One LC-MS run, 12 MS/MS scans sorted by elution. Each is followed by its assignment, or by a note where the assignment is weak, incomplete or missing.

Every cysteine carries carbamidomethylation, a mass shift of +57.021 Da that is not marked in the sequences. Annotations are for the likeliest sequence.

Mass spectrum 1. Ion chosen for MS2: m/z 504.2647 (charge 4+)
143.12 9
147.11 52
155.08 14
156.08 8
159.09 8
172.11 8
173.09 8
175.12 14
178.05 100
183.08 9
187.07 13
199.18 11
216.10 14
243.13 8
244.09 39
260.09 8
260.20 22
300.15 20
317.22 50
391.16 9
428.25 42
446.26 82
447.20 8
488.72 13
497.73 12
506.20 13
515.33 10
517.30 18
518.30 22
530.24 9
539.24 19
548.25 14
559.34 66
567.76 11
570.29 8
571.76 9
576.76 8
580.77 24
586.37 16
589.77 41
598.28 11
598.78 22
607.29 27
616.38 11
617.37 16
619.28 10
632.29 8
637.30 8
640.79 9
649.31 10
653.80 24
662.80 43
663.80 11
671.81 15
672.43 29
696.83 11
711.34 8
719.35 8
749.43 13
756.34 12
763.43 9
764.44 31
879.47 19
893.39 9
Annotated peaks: 446.26 = y(4), 559.34 = y(5), 147.11 = y(1), 317.22 = y(3), 662.80 = b(12)-18^2, 428.25 = y(4)-18, 672.43 = y(6), 260.20 = y(2), 598.78 = b(11)-18^2, 300.15 = int IEG, 671.81 = b(12)^2, 548.25 = b(10)-18^2, 187.07 = int GE, 506.20 = b(5)-18, 497.73 = b(9)-18^2, 756.34 = b(7)-18, 619.28 = b(6)-18, 183.08 = b(2)-18, 447.20 = b(8)-18^2, 173.09 = a(2), 637.30 = b(6), 719.35 = b(13)-18^2, 243.13 = int IE
Best candidate: EAGEHIHHTTTQLIEGLK
Confidence: 90%
Mods: none
Formula: C87H140N26O29
Calculated mass: 2013.0280 Da
Error: +0.9 ppm
Matched intensity: 46%
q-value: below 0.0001
Organism: Amycolatopsis mediterranei

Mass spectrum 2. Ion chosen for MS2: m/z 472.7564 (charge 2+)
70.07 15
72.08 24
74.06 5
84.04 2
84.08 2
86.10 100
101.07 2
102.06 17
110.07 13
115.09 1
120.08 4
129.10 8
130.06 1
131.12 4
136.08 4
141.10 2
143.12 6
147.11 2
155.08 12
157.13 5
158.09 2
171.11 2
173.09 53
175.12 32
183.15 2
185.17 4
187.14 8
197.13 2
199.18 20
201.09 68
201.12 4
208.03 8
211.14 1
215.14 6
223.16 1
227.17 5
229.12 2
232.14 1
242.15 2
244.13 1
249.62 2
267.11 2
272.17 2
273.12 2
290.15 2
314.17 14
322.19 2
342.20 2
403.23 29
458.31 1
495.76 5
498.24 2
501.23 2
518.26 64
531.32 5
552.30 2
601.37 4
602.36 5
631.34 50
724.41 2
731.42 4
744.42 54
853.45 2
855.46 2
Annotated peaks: 86.10 = immonium L/I, 201.09 = b(2), 518.26 = y(4), 744.42 = y(6), 173.09 = a(2), 631.34 = y(5), 175.12 = y(1), 403.23 = y(3), 199.18 = int LI-28, 102.06 = immonium E, 314.17 = b(3), 227.17 = int LI, 201.12 = int ID-28, 84.04 = immonium E-18, 290.15 = y(2), 855.46 = y(7)-18, 273.12 = y(2)-17, 342.20 = int LID, 501.23 = y(4)-17, 229.12 = int ID, 158.09 = y(1)-17
Best candidate: AELIDLDR
Confidence: 99%
Mods: none
Formula: C40H69N11O15
Calculated mass: 943.4975 Da
Error: +0.8 ppm
Matched intensity: 74%
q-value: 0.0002
Organism: Amycolatopsis mediterranei

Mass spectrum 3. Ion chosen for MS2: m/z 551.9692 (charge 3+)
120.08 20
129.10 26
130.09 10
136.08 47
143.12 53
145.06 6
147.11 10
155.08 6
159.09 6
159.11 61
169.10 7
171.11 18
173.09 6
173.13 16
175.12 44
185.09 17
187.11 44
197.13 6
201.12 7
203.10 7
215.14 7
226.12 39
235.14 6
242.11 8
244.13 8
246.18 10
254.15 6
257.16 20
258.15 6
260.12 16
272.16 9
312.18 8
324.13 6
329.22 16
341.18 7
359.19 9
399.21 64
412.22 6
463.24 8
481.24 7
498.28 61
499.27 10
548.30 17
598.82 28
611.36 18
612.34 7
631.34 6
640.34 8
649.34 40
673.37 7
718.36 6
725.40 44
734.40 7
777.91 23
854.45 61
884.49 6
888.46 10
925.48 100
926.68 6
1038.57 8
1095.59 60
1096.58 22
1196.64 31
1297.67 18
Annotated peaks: 925.48 = y(8), 399.21 = y(3), 498.28 = y(4), 159.11 = a(2), 854.45 = y(7), 1095.59 = y(10), 143.12 = int GI-28, 187.11 = b(2), 725.40 = y(6), 175.12 = y(1), 649.34 = y(12)^2, 226.12 = b(3)-18, 1196.64 = y(11), 598.82 = y(11)^2, 777.91 = y(15)^2, 611.36 = y(5), 171.11 = int GI, 1297.67 = y(12), 548.30 = y(10)^2, 185.09 = int TT-18, 260.12 = int TTG, 359.19 = int SGIT, 272.16 = int GIT, 244.13 = b(3), 312.18 = y(2), 640.34 = y(12)-18^2, 1038.57 = y(9), 242.11 = int TTG-18, 463.24 = y(8)^2, 169.10 = b(2)-18, 734.40 = y(14)^2, 203.10 = int TT, 215.14 = int IT, 197.13 = int IT-18, 145.06 = int SG, 254.15 = int GIT-18, 258.15 = int SGI
Best candidate: VSGITTGLAENIVSHR
Confidence: 99%
Mods: none
Formula: C70H120N22O24
Calculated mass: 1652.8846 Da
Error: +0.7 ppm
Matched intensity: 76%
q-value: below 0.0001
Organism: Amycolatopsis mediterranei

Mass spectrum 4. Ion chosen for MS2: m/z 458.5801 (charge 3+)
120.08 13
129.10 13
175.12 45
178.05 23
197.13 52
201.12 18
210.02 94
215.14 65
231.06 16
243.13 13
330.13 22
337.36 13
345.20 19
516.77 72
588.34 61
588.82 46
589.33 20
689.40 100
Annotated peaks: 689.40 = y(6), 516.77 = y(9)^2, 215.14 = a(2), 588.34 = y(5), 175.12 = y(1), 330.13 = int VDD, 345.20 = y(6)^2, 231.06 = int DD, 243.13 = b(2)
Best candidate: ELVDDLTGDLKR
Confidence: 90%
Mods: none
Formula: C58H100N16O22
Calculated mass: 1372.7198 Da
Error: -1.0 ppm
Matched intensity: 59%
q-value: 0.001
Organism: Amycolatopsis mediterranei

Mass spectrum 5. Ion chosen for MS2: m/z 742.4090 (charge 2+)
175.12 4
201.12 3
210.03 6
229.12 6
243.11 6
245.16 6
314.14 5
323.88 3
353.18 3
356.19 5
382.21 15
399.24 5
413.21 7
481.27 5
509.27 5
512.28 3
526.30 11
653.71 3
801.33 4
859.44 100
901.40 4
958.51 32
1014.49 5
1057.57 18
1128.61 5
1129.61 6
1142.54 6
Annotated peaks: 859.44 = y(8), 958.51 = y(9), 1057.57 = y(10), 526.30 = b(6), 243.11 = int GGQ, 1129.61 = y(11) isotope, 356.19 = b(4), 509.27 = b(6)-17, 1128.61 = y(11), 314.14 = int GGQA, 175.12 = y(1)
Best candidate: LGGQAVVPGVSGTWR
Confidence: 90%
Mods: none
Formula: C66H106N20O19
Calculated mass: 1482.7943 Da
Error: +6.2 ppm
Matched intensity: 70%
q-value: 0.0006
Organism: Amycolatopsis mediterranei

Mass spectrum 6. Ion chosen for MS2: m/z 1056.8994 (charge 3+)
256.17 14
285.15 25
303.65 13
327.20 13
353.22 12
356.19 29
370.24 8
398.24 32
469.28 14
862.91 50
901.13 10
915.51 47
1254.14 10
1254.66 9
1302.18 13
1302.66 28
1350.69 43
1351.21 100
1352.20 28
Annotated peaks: 915.51 = y(9), 1350.69 = y(27)^2, 398.24 = b(5), 285.15 = int AAAA, 256.17 = b(3), 469.28 = b(6), 1302.18 = y(26)^2, 327.20 = b(4), 370.24 = a(5)
Best candidate: LAAAAAPPPGALGGEPVKNDDEVIPVELAGTTK
Confidence: 60%

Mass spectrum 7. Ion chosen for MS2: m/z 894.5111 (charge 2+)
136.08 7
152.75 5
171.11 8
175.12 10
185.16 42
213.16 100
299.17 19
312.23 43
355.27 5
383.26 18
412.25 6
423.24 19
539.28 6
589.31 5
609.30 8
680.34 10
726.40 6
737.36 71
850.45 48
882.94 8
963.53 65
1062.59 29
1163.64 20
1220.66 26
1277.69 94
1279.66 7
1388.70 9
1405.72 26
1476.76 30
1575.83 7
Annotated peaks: 213.16 = b(2), 1277.69 = y(13), 737.36 = y(7), 963.53 = y(9), 850.45 = y(8), 312.23 = b(3), 185.16 = a(2), 1476.76 = y(15), 1062.59 = y(10), 1405.72 = y(14), 1220.66 = y(12), 1163.64 = y(11), 423.24 = y(3), 299.17 = int VAQ, 383.26 = b(4), 175.12 = y(1), 680.34 = y(6), 1388.70 = y(14)-17, 171.11 = int VA, 609.30 = y(5), 1575.83 = y(16), 412.25 = int LVAQ, 726.40 = b(8), 355.27 = a(4)
Best candidate: VLVAQGGTVLLGAADTFR
Confidence: 90%
Mods: none
Formula: C80H134N22O24
Calculated mass: 1786.9941 Da
Error: +7.6 ppm
Matched intensity: 95%
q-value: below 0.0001
Organism: Amycolatopsis mediterranei

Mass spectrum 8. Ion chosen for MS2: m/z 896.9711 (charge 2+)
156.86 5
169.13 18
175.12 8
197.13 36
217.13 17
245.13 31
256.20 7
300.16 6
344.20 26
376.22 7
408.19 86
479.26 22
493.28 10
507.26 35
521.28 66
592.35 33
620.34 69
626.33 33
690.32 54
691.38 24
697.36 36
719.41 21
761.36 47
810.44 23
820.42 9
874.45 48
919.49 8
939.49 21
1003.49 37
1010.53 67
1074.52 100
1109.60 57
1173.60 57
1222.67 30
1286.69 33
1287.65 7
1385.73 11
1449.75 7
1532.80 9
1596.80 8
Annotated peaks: 1074.52 = y(10), 408.19 = int PFY, 620.34 = b(5), 1010.53 = y(10)-64, 521.28 = int PFYL, 1173.60 = y(11), 1109.60 = y(11)-64, 690.32 = y(6), 874.45 = y(8), 761.36 = y(7), 1003.49 = y(9), 197.13 = b(2), 697.36 = y(7)-64, 507.26 = b(4), 1286.69 = y(12), 592.35 = a(5), 626.33 = y(6)-64, 245.13 = int PF, 344.20 = b(3), 691.38 = int PFYLVA, 479.26 = a(4), 939.49 = y(9)-64, 719.41 = b(6), 169.13 = a(2), 217.13 = int PF-28, 1532.80 = y(14)-64, 1596.80 = y(14), 919.49 = b(8), 175.12 = y(1), 1449.75 = y(13), 376.22 = int YLV, 300.16 = int VAE
Best candidate: VPFYLVAELAPEM[+15.9949]AAR
Confidence: 99%
Mods: oxidation on M13
Formula: C83H129N19O23S
Calculated mass: 1791.9229 Da
Error: +2.6 ppm
Matched intensity: 92%
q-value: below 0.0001
Organism: Amycolatopsis mediterranei

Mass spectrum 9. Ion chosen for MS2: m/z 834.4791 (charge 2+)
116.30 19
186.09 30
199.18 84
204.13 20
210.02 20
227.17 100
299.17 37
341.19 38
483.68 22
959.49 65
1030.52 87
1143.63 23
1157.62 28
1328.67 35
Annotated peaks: 227.17 = b(2), 1030.52 = y(9), 199.18 = a(2), 959.49 = y(8), 341.19 = y(3), 299.17 = int LAN, 1328.67 = y(12), 186.09 = int AN, 1143.63 = y(10), 204.13 = y(2)
Best candidate: LILANLATQLFEHGK
Confidence: 99%
Mods: none
Formula: C77H126N20O21
Calculated mass: 1666.9406 Da
Error: +1.8 ppm
Matched intensity: 85%
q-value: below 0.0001
Organism: Amycolatopsis mediterranei

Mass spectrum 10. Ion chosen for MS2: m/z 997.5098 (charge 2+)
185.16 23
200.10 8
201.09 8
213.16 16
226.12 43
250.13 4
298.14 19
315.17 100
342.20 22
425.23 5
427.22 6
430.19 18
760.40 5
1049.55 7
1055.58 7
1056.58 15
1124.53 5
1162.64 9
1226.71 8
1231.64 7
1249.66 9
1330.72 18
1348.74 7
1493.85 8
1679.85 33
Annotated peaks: 315.17 = y(3), 226.12 = int PQ, 1679.85 = b(16), 185.16 = a(2), 342.20 = b(3), 298.14 = y(3)-17, 430.19 = y(4), 213.16 = b(2), 1162.64 = b(11), 200.10 = y(2)-18, 201.09 = y(2)-17, 1348.74 = b(13), 1049.55 = b(10)
Best candidate: VIELTGVAEHLSVSEDPQA
Confidence: 90%
Mods: none
Formula: C86H140N22O32
Calculated mass: 1993.0004 Da
Error: +2.3 ppm
Matched intensity: 77%
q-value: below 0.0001
Organism: Amycolatopsis mediterranei

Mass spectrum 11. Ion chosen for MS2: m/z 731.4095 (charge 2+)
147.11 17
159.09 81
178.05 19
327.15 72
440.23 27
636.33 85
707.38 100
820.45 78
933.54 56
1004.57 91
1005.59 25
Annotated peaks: 707.38 = y(7), 1004.57 = y(10), 636.33 = y(6), 159.09 = immonium W, 820.45 = y(8), 327.15 = b(3)-18, 933.54 = y(9), 440.23 = b(4)-18, 147.11 = y(1)
Best candidate: ASWLALLAGGDFIK
Confidence: 90%
Mods: none
Formula: C70H108N16O18
Calculated mass: 1460.8028 Da
Error: +1.2 ppm
Matched intensity: 93%
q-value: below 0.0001
Organism: Amycolatopsis mediterranei

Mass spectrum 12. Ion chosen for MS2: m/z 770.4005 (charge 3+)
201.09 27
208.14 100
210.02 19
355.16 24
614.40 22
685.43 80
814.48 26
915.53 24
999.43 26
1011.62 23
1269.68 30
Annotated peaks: 1269.68 = y(12), 201.09 = int EA, 814.48 = y(8), 915.53 = y(9), 355.16 = int PEQ, 614.40 = y(6)
Best candidate: ALYAGISNYSPEQTEAALAALR
Confidence: 60%

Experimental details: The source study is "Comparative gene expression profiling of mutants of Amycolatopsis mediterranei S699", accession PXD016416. Taxonomy: Amycolatopsis mediterranei S699. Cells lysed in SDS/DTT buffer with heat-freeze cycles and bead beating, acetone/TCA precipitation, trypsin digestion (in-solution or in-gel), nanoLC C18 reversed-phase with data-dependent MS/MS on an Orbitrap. Sample details: material: cells. Proteins were subjected to digestion with trypsin. Instrument | Q Exactive.